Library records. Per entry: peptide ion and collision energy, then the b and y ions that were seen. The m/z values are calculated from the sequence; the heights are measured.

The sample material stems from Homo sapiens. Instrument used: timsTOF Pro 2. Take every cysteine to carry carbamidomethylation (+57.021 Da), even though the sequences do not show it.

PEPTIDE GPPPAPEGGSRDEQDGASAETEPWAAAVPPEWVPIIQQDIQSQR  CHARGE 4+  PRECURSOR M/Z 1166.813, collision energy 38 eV
518.268:0.42 y4
631.352:0.58 y5
663.362:0.68 y11^2
874.438:0.59 y7
967.510:1.00 y16^2
1115.580:0.32 y9
1245.544:0.07 b25^2
1316.581:0.70 b27^2
1325.717:0.17 y11
1366.115:0.58 b28^2
1670.263:0.32 b33^2

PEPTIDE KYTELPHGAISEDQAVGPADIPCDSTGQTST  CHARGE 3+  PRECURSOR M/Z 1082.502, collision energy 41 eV
308.145:0.48 y3
522.256:0.41 b4
555.801:0.43 b10^2
594.273:0.07 y6
599.317:0.31 b11^2
635.340:0.25 b5
721.352:0.28 b13^2
785.381:0.31 b14^2
820.899:0.70 b15^2
870.434:1.00 b16^2
898.944:0.17 b17^2
982.989:0.29 b19^2
997.510:0.20 b9
1040.503:0.30 b20^2
1053.415:0.37 y10
1097.045:0.56 b21^2
1110.594:0.08 b10
1145.571:0.03 b22^2
1166.499:0.13 y11
1197.626:0.07 b11
1225.586:0.16 b23^2
1281.526:0.23 y12
1283.100:0.25 b24^2
1377.140:0.17 b26^2
1449.616:0.13 y14
1469.680:0.32 b28^2
1506.638:0.08 y15

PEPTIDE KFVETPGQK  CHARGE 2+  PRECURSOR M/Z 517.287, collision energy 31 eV
275.171:0.42 y2
375.239:0.30 b3
429.246:0.71 y4
530.293:0.63 y5
605.329:0.70 b5
659.336:0.76 y6
702.382:0.08 b6
758.404:0.66 y7
759.404:0.66 b7
905.473:1.00 y8

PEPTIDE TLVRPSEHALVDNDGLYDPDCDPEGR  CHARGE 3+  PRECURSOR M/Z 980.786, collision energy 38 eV
473.190:1.00 y8^2
733.293:0.08 y6
774.394:0.89 b14^2
945.373:0.17 y8
998.492:0.84 b18^2
1060.400:0.65 y9
1104.532:0.43 b20^2
1104.616:0.42 b10
1223.463:0.59 y10
1242.061:0.74 b22^2

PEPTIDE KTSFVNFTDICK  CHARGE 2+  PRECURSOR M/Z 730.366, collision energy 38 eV
307.143:0.32 y2
420.228:1.00 y3
464.250:0.57 b4
636.302:0.59 y5
677.362:0.49 b6
783.371:0.56 y6
824.430:0.54 b7
897.413:0.52 y7
996.482:0.43 y8
1040.505:0.79 b9
1143.550:0.36 y9
1153.589:0.35 b10
1230.582:0.51 y10
1313.620:0.21 b11

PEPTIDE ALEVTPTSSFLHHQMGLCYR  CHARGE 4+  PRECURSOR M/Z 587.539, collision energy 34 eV
314.171:0.41 b3
413.239:0.38 b4
498.213:0.37 y3
514.287:0.44 b5
532.742:0.74 y8^2
601.271:0.81 y9^2
611.297:0.68 y4
657.813:0.80 y10^2
668.318:0.45 y5
731.348:0.91 y11^2
774.864:0.36 y12^2
799.359:0.41 y6
818.380:0.55 y13^2
868.903:0.68 y14^2
917.430:0.66 y15^2
927.418:1.00 y7
967.954:0.76 y16^2
1064.476:0.82 y8
1201.535:0.58 y9
1314.619:0.27 y10

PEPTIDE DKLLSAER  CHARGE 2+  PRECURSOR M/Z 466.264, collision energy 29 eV
462.231:1.00 y4
575.315:0.65 y5
628.366:0.25 b6
688.399:0.83 y6
816.494:0.40 y7

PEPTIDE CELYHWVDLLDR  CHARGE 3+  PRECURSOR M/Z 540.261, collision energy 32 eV
290.081:0.75 b2
290.146:0.27 y2
403.165:0.34 b3
403.230:0.60 y3
445.187:0.22 b6^2
516.314:0.70 y4
527.277:0.26 y8^2
552.234:0.43 b8^2
566.228:0.28 b4
608.809:0.40 y9^2
631.341:0.98 y5
665.351:1.00 y10^2
703.287:0.20 b5
729.872:0.71 y11^2
730.409:0.64 y6
889.366:0.23 b6
916.489:0.62 y7
988.435:0.18 b7
1053.548:0.17 y8
1216.611:0.13 y9

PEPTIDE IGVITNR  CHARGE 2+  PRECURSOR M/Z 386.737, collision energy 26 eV
270.181:0.08 b3
289.162:0.09 y2
390.210:0.21 y3
503.294:0.15 y4
598.356:0.06 b6
602.362:0.20 y5
659.383:1.00 y6

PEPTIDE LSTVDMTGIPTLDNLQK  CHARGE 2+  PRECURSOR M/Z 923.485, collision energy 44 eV
401.239:0.08 b4
502.298:0.23 y4
516.266:0.22 b5
617.325:0.18 y5
647.307:0.46 b6
730.409:0.17 y6
748.355:0.17 b7
805.376:0.24 b8
831.457:0.28 y7
918.460:0.21 b9
928.510:1.00 y8
1041.594:0.18 y9
1098.615:0.33 y10
1199.663:0.24 y11
1330.703:0.09 y12
1445.730:0.07 y13
1458.714:0.15 b14

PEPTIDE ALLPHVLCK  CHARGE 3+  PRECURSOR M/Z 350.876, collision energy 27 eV
307.143:0.55 y2
316.200:0.36 b6^2
328.681:1.00 y5^2
377.207:0.53 y6^2
420.228:0.39 y3
519.296:0.46 y4
656.355:0.38 y5
753.408:0.20 y6
904.507:0.03 b8

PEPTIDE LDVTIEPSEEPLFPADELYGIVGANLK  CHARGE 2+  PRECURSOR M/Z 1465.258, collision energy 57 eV
502.298:0.84 y5
601.367:0.46 y6
671.361:1.00 b6
771.472:0.50 y8
855.446:0.26 b8
984.488:0.09 b9
1113.531:0.62 b10

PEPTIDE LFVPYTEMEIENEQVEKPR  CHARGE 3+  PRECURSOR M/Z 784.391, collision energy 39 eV
261.160:0.19 b2
272.172:0.16 y2
360.228:0.11 b3
400.267:0.15 y3
443.243:0.08 y7^2
500.265:0.12 y8^2
529.309:0.22 y4
564.786:0.26 y9^2
621.328:0.07 y10^2
628.378:0.13 y5
685.849:0.20 y11^2
721.392:0.16 b6
751.369:0.13 y12^2
756.436:0.17 y6
815.891:0.18 y13^2
850.435:0.07 b7
866.415:0.26 y14^2
885.479:0.20 y7
947.946:0.25 y15^2
981.475:0.07 b8
996.473:1.00 y16^2
999.522:0.27 y8
1046.007:0.17 y17^2
1119.541:0.02 y18^2
1128.564:0.15 y9
1241.648:0.16 y10
1370.691:0.07 y11
1630.774:0.06 y13